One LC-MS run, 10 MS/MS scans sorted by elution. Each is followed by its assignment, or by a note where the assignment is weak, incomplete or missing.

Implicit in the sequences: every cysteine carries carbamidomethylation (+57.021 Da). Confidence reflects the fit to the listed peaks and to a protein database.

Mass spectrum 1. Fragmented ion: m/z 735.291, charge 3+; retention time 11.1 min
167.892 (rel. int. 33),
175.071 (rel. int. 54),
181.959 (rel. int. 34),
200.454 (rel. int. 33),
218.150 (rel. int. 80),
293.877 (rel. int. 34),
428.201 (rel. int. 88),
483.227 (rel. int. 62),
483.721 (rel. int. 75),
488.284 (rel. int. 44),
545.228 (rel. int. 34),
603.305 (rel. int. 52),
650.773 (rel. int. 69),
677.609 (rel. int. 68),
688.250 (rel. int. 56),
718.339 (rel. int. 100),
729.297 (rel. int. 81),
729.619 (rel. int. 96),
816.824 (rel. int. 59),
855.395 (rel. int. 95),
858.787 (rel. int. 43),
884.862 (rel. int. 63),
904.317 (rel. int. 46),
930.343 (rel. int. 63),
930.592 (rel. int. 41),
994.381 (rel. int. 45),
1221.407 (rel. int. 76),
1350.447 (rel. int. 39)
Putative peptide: SSSSSHDTDSDDQHDDAAQAK
Confidence in the match: 99%
Calculated mass: 2202.8534 Da | Cleavages seen: 10 of 20
Matched peaks: y2 +AK (218.150), y5 +AAQ (488.284), y6 +D (603.305), y7 +D (718.339), y8 +H (855.395), y8^2+ (428.201), y12^2+ (650.773), y16^2+ (884.862), b2 +SS (175.071), b7 (688.250), b9 +TD (904.317), b12 +SDD (1221.407), b16^2+ (858.787), y9-H2O^2+ (483.227), y9-NH3^2+ (483.721), parent-H2O^3+ (729.297), parent-NH3^3+ (729.619)

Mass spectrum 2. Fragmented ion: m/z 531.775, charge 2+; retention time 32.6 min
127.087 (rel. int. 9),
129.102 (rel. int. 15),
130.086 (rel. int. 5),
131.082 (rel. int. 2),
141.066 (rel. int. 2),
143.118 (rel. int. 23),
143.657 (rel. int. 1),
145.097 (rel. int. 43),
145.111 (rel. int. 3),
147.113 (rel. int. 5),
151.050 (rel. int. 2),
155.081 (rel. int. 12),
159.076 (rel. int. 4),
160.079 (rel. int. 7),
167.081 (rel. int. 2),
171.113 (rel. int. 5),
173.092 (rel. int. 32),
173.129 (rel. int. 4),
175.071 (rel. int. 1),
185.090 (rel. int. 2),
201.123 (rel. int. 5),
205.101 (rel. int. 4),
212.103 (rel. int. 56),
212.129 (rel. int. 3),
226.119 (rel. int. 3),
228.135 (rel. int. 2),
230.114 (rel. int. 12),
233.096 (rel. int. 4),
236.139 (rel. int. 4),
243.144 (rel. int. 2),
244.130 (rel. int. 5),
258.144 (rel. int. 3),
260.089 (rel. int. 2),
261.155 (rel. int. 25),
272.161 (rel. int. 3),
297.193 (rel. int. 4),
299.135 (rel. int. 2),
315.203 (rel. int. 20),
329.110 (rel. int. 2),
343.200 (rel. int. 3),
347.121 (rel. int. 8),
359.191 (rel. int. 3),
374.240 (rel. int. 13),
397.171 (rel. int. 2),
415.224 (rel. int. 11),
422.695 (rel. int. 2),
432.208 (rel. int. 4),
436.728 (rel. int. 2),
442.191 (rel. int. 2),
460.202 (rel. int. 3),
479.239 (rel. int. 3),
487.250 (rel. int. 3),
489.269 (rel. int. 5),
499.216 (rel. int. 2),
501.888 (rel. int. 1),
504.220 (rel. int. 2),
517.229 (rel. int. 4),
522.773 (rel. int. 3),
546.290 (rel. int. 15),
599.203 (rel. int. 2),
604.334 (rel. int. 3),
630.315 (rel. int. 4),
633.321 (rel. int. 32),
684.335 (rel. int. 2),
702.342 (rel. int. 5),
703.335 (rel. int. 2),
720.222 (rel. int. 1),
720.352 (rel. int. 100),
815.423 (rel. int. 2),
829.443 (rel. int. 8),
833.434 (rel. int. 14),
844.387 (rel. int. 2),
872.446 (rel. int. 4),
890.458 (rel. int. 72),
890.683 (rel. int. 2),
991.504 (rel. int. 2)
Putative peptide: ATGLSSGDINK
Confidence in the match: 99%
Calculated mass: 1061.5353 Da | Cleavages seen: 10 of 10
Matched peaks: y1 +K (147.113), y2 +N (261.155), y3 +I (374.240), y4 +D (489.269), y5 +G (546.290), y6 +S (633.321), y7 +S (720.352), y8 +L (833.434), y9 +G (890.458), y10 +T (991.504), b2 +AT (173.092), b3 +G (230.114), b4 +L (343.200), y1-H2O (129.102), y1-NH3 (130.086), y2-H2O (243.144), y2-NH3 (244.130), y7-H2O (702.342), y8-H2O (815.423), y9-H2O (872.446), y9-H2O^2+ (436.728), y10-H2O^2+ (487.250), b2-H2O (155.081), b3-H2O (212.103), a2 (145.097), a4 (315.203), parent-H2O^2+ (522.773), internal TG-CO (131.082), internal TG-H2O (141.066), internal GL-CO (143.118), internal TG (159.076), internal GL (171.113), internal LS-CO (173.129), internal SS (175.071), internal LS (201.123), internal IN (228.135), internal GLS (258.144), internal SGD (260.089), internal TGL (272.161), internal SSGD (347.121), internal TGLS (359.191)

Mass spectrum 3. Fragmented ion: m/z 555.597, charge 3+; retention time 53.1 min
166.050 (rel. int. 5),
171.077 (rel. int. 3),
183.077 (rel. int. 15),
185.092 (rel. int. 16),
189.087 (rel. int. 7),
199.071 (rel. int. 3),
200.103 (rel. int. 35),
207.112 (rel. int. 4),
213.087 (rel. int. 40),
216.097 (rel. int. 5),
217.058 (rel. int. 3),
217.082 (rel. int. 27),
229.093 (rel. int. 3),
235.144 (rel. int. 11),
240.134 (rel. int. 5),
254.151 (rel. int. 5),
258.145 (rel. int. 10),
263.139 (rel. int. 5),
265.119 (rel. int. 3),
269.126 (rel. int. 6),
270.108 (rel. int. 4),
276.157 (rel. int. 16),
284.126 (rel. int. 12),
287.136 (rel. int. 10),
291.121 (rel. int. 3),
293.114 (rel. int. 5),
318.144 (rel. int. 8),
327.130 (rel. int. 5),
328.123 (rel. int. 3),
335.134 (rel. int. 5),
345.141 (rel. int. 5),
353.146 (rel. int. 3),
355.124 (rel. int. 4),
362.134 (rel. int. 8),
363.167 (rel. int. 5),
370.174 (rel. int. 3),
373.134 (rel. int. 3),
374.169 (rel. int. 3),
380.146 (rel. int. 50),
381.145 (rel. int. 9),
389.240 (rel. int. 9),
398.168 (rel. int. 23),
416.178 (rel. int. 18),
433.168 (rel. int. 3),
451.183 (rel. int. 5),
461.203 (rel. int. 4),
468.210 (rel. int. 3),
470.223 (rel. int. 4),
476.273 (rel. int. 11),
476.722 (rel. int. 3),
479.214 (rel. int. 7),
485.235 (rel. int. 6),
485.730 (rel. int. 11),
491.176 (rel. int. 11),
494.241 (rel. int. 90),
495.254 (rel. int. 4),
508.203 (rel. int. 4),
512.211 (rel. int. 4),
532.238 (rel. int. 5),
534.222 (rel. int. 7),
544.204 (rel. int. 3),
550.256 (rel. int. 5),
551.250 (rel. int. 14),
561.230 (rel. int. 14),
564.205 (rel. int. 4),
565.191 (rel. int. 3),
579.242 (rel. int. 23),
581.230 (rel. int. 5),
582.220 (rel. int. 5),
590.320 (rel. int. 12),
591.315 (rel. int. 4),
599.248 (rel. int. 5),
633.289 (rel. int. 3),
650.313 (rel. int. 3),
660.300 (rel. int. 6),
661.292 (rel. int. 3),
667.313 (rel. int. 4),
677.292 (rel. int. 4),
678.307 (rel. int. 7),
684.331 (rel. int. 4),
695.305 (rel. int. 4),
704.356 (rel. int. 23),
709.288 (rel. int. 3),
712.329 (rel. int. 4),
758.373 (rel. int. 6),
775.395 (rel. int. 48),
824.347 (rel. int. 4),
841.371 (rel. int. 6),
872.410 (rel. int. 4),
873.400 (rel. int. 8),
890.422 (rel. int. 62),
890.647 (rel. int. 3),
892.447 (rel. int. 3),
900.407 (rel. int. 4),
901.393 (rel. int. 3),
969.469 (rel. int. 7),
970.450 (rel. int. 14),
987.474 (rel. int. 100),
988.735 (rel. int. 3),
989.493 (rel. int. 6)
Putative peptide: AQSEYVPDANNSLEK
Confidence in the match: 99%
Calculated mass: 1663.7689 Da | Cleavages seen: 12 of 14
Matched peaks: y2 +EK (276.157), y3 +L (389.240), y4 +S (476.273), y5 +N (590.320), y6 +N (704.356), y7 +A (775.395), y8 +D (890.422), y9 +P (987.474), y9^2+ (494.241), b2 +AQ (200.103), b3 +S (287.136), b4 +E (416.178), b5 +Y (579.242), b6 +V (678.307), y2-H2O (258.145), y7-NH3 (758.373), y8-H2O (872.410), y8-NH3 (873.400), y9-H2O (969.469), y9-NH3 (970.450), y9-H2O^2+ (485.235), y9-NH3^2+ (485.730), b2-NH3 (183.077), b3-H2O (269.126), b3-NH3 (270.108), b4-H2O (398.168), b5-H2O (561.230), b6-H2O (660.300), a5 (551.250), a6 (650.313), internal PD-CO (185.092), internal SE-CO (189.087), internal SE-H2O (199.071), internal PD (213.087), internal QS (216.097), internal SE (217.082), internal NN (229.093), internal YV-CO (235.144), internal YV (263.139), internal EY-CO (265.119), internal PDA (284.126), internal EY (293.114), internal QSE-H2O (327.130), internal QSE (345.141), internal SEY-H2O (362.134), internal SEY (380.146), internal SEYV (479.214), internal QSEY (508.203), internal PDANN (512.211)

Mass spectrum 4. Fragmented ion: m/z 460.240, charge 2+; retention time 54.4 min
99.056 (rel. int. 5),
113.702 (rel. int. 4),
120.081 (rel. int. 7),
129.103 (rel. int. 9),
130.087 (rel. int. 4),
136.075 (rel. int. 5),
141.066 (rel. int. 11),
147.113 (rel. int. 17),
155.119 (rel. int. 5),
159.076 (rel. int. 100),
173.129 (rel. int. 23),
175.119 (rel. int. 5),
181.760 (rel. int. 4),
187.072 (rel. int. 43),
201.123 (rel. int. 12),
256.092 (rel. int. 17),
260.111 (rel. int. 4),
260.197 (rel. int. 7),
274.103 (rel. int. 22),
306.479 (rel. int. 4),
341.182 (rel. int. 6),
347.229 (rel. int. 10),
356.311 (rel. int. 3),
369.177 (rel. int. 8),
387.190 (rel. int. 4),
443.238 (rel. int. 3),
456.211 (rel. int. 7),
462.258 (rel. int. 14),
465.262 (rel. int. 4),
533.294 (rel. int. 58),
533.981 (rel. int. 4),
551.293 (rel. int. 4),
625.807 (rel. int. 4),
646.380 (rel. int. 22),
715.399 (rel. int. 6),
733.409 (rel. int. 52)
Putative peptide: DASIADSLK
Confidence in the match: 99%
Calculated mass: 918.4658 Da | Cleavages seen: 7 of 8
Matched peaks: y1 +K (147.113), y2 +L (260.197), y3 +S (347.229), y4 +D (462.258), y5 +A (533.294), y6 +I (646.380), y7 +S (733.409), b2 +DA (187.072), b3 +S (274.103), b4 +I (387.190), y1-H2O (129.103), y1-NH3 (130.087), y7-H2O (715.399), b3-H2O (256.092), b4-H2O (369.177), a2 (159.076), internal SI-CO (173.129), internal SI (201.123)

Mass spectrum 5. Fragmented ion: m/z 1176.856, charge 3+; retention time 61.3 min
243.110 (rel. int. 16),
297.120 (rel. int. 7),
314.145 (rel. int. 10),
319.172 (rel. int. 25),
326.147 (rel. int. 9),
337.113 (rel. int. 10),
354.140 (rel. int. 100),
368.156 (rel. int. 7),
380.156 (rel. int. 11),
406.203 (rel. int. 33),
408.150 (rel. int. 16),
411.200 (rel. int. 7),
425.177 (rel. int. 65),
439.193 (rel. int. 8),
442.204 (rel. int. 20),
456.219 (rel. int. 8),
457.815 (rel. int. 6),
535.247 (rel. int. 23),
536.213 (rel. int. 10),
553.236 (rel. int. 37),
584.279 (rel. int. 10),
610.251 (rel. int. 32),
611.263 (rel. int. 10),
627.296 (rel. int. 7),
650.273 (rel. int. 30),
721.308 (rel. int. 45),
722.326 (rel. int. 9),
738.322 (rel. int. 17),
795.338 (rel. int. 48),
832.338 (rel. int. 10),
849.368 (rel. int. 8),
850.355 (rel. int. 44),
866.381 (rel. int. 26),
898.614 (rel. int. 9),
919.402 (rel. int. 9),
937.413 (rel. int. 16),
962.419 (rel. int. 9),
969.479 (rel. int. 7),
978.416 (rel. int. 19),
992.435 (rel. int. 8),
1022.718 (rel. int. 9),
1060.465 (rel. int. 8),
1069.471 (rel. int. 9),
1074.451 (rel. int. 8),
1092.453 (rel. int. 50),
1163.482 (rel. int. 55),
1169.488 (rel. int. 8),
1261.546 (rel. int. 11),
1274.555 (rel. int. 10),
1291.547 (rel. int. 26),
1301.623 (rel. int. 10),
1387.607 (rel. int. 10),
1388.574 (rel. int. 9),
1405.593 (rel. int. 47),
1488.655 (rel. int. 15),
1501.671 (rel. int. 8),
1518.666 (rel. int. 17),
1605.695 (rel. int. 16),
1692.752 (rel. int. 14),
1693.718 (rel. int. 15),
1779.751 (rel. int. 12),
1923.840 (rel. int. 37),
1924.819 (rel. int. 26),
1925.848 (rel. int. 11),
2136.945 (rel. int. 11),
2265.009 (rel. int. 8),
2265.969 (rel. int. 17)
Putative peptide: (pyro)-QNQAQGQGAAAGQAGAGGVGSSSSLNQANQEADESGSR
Confidence in the match: 99%
Calculated mass: 3527.5493 Da | Cleavages seen: 26 of 37
Matched peaks: y3 +GSR (319.172), y4 +S (406.203), y5 +E (535.247), y6 +D (650.273), y7 +A (721.308), y8 +E (850.355), y9 +Q (978.416), y10 +N (1092.453), y11 +A (1163.482), y12 +Q (1291.547), y13 +N (1405.593), y14 +L (1518.666), y15 +S (1605.695), y16 +S (1692.752), y17 +S (1779.751), y19^2+ +GS (962.419), y22 +GGV (2136.945), y24 +GA (2265.009), y33^2+ (1488.655), b3 +(pyro)-QNQ (354.140), b4 +A (425.177), b5 +Q (553.236), b6 +G (610.251), b7 +Q (738.322), b8 +G (795.338), b9 +A (866.381), b10 +A (937.413), b23 (1923.840), y8-H2O (832.338), y10-H2O (1074.451), y13-H2O (1387.607), y13-NH3 (1388.574), y14-NH3 (1501.671), y22-NH3^2+ (1060.465), b3-NH3 (337.113), b4-NH3 (408.150), b5-NH3 (536.213), b10-H2O (919.402), a3 (326.147), internal NQ (243.110), internal NQA (314.145), internal NQAQ (442.204)

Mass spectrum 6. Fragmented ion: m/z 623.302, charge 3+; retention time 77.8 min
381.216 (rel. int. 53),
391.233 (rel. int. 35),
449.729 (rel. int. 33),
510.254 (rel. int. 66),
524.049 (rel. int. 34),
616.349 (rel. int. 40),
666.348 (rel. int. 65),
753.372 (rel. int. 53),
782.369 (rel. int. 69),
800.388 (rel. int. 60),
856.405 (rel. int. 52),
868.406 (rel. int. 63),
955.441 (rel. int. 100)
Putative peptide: QLLGGDSELSDSGVEYAK
Confidence in the match: 90%
Calculated mass: 1866.8847 Da | Cleavages seen: 7 of 17
Matched peaks: y3 +YAK (381.216), y4 +E (510.254), y6 +GV (666.348), y7 +S (753.372), y8 +D (868.406), y9 +S (955.441), b8 (800.388), b8-H2O (782.369)

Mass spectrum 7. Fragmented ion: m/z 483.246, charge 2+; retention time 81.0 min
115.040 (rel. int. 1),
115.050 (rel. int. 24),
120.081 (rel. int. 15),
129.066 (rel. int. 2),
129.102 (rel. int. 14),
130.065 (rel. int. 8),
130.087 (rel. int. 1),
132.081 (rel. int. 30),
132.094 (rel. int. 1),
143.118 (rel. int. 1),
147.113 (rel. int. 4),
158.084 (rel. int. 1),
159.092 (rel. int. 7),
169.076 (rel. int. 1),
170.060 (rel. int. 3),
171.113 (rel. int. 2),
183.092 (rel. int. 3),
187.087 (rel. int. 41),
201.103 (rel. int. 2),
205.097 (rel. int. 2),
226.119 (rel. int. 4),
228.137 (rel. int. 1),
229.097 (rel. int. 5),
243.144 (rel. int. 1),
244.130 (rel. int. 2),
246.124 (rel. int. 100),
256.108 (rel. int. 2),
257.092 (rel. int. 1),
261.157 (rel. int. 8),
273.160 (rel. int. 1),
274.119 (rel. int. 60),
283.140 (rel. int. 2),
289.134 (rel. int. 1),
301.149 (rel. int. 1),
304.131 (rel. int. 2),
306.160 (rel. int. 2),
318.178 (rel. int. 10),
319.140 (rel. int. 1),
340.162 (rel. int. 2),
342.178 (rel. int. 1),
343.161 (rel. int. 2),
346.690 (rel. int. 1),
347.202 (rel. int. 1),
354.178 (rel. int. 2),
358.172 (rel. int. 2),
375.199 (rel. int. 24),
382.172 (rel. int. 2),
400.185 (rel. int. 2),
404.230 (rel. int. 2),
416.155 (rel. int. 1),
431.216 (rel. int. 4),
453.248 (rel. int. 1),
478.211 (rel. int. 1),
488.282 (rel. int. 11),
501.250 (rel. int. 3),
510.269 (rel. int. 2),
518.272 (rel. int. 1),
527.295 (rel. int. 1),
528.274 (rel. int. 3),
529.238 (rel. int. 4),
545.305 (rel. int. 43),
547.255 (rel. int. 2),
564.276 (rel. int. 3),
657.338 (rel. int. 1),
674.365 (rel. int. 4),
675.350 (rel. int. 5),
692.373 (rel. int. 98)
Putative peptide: SWFGLGGNK
Confidence in the match: 99%
Calculated mass: 964.4767 Da | Cleavages seen: 7 of 8
Matched peaks: y1 +K (147.113), y2 +N (261.157), y3 +G (318.178), y4 +G (375.199), y5 +L (488.282), y6 +G (545.305), y7 +F (692.373), y7^2+ (346.690), b2 +SW (274.119), b4 +FG (478.211), y1-H2O (129.102), y1-NH3 (130.087), y2-H2O (243.144), y2-NH3 (244.130), y3-NH3 (301.149), y4-NH3 (358.172), y6-NH3 (528.274), y7-NH3 (675.350), y8-NH3^2+ (431.216), b2-H2O (256.108), a2 (246.124), internal GG (115.050), internal GL-CO (143.118), internal GL (171.113), internal FG (205.097), internal LGGN (342.178), imm(F) (120.081), imm(W) (159.092)

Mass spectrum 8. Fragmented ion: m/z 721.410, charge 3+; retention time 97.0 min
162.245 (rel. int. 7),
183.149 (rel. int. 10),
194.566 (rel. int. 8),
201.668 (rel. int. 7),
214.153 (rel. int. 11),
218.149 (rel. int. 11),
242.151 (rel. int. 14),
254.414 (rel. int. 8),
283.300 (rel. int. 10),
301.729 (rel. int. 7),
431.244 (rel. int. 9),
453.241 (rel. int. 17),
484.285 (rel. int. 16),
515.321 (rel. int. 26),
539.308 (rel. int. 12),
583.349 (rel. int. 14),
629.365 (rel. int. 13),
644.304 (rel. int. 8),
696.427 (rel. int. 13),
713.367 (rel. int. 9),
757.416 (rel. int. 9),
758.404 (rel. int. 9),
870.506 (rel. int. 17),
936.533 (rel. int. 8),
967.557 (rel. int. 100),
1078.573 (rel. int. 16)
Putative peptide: QIVELINSGIQPLQNPTVAK
Confidence in the match: 90%
Calculated mass: 2161.2107 Da | Cleavages seen: 9 of 19
Matched peaks: y2 +AK (218.149), y5 +PTV (515.321), y6 +N (629.365), y7 +Q (757.416), y8 +L (870.506), y9 +P (967.557), y9^2+ (484.285), b2 +QI (242.151), b5 +VEL (583.349), b6 +I (696.427), y10-H2O^2+ (539.308), b4-NH3 (453.241), b9-H2O (936.533), a2 (214.153)

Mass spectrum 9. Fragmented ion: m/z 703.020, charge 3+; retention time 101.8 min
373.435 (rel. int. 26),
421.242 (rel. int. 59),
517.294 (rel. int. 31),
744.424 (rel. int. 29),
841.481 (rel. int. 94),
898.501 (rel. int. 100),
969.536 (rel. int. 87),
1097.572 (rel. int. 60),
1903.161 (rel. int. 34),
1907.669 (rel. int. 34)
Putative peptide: ADFGFSSGIQGAAGPNLDAALK
Confidence in the match: 60%
Matched peaks: y5 (517.294), y7 +NL (744.424), y8 +P (841.481), y8^2+ (421.242), y9 +G (898.501), y10 +A (969.536)

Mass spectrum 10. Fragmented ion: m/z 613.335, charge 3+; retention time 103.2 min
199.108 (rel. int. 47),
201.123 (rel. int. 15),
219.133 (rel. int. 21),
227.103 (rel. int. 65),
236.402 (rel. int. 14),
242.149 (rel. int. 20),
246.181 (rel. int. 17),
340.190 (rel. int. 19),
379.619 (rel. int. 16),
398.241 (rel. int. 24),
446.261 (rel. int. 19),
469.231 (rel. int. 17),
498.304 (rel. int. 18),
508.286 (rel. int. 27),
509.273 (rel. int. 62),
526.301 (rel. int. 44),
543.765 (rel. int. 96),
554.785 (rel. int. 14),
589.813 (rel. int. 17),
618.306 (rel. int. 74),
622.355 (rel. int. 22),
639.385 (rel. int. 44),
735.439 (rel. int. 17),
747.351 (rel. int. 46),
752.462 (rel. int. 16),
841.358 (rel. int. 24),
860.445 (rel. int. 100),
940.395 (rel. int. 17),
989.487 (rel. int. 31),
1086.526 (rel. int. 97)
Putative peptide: QLANVILPELEGDAEVK
Confidence in the match: 99%
Calculated mass: 1836.9833 Da | Cleavages seen: 10 of 16
Matched peaks: y2 +VK (246.181), y4 +AE (446.261), y6 +GD (618.306), y7 +E (747.351), y8 +L (860.445), y9 +E (989.487), y10 +P (1086.526), y10^2+ (543.765), b2 +QL (242.149), b5 +ANV (526.301), b6 +I (639.385), b7 +L (752.462), b5-H2O (508.286), b5-NH3 (509.273), b6-NH3 (622.355), b7-NH3 (735.439), a5 (498.304), internal PE-CO (199.108), internal PE (227.103), internal LANV (398.241), internal PELE (469.231)

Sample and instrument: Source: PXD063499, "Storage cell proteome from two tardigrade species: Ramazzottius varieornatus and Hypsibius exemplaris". The study's record names Ramazzottius varieornatus and Hypsibius exemplaris. Two tardigrade species with different desiccation tolerance were compared by proteomics of their isolated storage cells, aiming to identify protein differences that could explain the tolerance disparity. Storage cells were isolated from starved adult animals of each species. Recorded for this sample: material: storage cells; treatment: starved 48 h. Proteolysis was carried out with trypsin. Fragmentation by HCD; spectra measured on Orbitrap Exploris 480.